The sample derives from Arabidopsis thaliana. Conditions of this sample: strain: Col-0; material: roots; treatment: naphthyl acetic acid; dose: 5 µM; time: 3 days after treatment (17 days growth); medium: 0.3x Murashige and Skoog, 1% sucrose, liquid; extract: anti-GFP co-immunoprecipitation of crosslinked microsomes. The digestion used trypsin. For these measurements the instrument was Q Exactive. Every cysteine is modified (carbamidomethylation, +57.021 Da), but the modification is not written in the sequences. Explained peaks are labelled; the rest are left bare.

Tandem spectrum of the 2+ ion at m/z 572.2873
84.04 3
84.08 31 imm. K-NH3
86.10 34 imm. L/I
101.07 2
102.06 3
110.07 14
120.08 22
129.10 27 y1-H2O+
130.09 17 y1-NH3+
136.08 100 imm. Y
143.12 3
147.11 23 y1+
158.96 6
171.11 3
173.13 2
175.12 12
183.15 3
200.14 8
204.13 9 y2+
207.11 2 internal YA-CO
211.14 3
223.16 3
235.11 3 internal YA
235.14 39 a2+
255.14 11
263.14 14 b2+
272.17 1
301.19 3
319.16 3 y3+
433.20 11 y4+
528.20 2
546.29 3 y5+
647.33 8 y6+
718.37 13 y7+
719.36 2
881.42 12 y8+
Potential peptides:
1) VYYATLNDGK (prob. 0.99)
PTMs: none
Formula: C52H78N12O17
Calculated mass: 1142.5608 Da
Measured neutral mass: 1142.560 Da
Order taken from the database: V1-Y2